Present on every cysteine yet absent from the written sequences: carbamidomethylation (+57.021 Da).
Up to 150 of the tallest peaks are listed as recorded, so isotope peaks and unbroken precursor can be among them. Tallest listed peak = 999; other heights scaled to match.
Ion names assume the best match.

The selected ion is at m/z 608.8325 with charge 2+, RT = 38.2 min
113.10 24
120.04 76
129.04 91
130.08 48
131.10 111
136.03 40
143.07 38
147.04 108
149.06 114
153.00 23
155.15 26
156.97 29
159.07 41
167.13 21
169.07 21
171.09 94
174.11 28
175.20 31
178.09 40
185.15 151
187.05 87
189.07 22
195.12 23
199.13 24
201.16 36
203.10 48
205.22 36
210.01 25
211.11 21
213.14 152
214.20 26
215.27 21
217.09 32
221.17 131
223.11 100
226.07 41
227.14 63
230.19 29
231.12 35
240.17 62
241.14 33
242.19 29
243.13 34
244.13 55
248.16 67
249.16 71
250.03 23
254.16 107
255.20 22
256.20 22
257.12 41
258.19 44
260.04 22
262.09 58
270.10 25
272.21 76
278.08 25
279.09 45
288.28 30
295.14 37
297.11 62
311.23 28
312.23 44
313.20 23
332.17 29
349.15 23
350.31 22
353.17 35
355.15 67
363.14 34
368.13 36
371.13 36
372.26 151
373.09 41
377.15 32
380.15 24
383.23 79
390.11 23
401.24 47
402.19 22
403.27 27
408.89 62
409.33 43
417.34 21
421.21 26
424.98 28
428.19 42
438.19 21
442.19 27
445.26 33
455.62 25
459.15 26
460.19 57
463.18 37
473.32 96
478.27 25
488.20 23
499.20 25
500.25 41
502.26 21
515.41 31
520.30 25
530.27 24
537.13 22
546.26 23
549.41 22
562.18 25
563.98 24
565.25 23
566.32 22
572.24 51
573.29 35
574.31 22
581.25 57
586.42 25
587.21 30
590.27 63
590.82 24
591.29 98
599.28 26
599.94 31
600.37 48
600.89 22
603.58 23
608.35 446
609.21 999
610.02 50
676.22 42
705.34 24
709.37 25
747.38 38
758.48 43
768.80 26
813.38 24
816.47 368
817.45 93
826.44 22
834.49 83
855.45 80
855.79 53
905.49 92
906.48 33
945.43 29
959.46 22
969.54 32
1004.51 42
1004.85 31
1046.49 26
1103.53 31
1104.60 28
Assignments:
147.04	y1
372.26	y3
473.32	y4
572.24	y5
816.47	y7
408.89	y7^2
945.43	y8
1046.49	y9
1103.53	y10
171.09	b2
272.21	b3
401.24	b4
258.19	y2-NH3
254.16	b3-H2O
383.23	b4-H2O
143.07	a2
244.13	a3
599.94	precursor-H2O^2
120.04	immonium F
373.09	y3+i
817.45	y7+i
ID: LGTEPFVTPQK - 99%
Theoretical neutral mass: 1215.6499 Da
Explained intensity: 21%
Taxon: Mus musculus
Observed mass: 1215.650 Da
Residues the ladder does not order: P5-F6, P9-Q10

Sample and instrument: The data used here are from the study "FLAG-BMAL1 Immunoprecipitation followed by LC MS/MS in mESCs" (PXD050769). The sample was prepared from Mus musculus. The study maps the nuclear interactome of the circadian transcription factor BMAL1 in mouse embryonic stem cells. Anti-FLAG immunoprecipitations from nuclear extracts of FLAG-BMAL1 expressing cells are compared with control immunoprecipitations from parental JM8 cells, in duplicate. Sample details: strain: embryonic stem cells; material: nuclear extract; genotype: FLAG-BMAL1 expressing; treatment: anti-FLAG immunoprecipitation; extract: anti-FLAG pull-down, on-bead tryptic digest. The protease here was trypsin. These are HCD spectra acquired on LTQ Orbitrap. Fragments were measured at unit resolution, so match them within 0.5 m/z.